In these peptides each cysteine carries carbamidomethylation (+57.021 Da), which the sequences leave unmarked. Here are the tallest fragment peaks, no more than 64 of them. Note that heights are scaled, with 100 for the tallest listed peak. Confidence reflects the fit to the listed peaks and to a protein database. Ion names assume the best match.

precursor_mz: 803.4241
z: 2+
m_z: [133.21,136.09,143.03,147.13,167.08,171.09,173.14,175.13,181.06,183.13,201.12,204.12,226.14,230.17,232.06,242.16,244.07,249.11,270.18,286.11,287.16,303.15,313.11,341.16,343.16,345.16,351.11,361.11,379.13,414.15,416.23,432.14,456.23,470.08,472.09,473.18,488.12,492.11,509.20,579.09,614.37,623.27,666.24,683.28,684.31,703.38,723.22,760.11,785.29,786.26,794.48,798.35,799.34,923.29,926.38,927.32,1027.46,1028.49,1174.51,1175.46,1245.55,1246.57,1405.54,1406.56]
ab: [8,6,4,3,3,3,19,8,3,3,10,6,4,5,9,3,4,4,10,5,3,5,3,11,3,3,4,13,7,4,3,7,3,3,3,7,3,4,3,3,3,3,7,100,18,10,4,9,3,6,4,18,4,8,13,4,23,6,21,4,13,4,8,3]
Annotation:
* 175.13 = y1 +R
* 303.15 = y2 +Q
* 416.23 = y3 +I
* 473.18 = y4 +G
* 683.28 = y6 +PI
* 798.35 = y7 +D
* 926.38 = y8 +K
* 1027.46 = y9 +T
* 1174.51 = y10 +F
* 1245.55 = y11 +A
* 623.27 = y11++
* 1405.54 = y12 +C
* 703.38 = y12++
* 760.11 = y13++ +L
* 201.12 = b2 +SL
* 361.11 = b3 +C
* 432.14 = b4 +A
* 579.09 = b5 +F
* 923.29 = b8 +TKD
* 286.11 = y2-NH3
* 456.23 = y4-NH3
* 666.24 = y6-NH3
* 183.13 = b2-H2O
* 343.16 = b3-H2O
* 414.15 = b4-H2O
* 173.14 = a2
* 794.48 = precursor-H2O++
* 684.31 = y6 isotope
* 799.34 = y7 isotope
* 927.32 = y8 isotope
* 1028.49 = y9 isotope
* 1175.46 = y10 isotope
* 1246.57 = y11 isotope
* 1406.56 = y12 isotope
Interpretation: SLCAFTKDPIGIQR
Certainty: very strong
PTMs: only the fixed ones; Elemental formula: C70H116N20O21S; Error: -0.5 ppm; Intensity explained: 73%; Cleavages seen: 12 of 13; Measured neutral mass: 1604.834 Da; Order not shown by the fragments: P9-I10

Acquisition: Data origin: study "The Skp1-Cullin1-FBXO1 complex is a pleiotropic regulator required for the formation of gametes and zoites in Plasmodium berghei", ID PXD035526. The sample was taken from Plasmodium berghei anka. Recorded for this sample: strain: ANKA; extract: anti-HA co-immunoprecipitation. Low-resolution MS/MS; allow 0.5 m/z on fragment masses.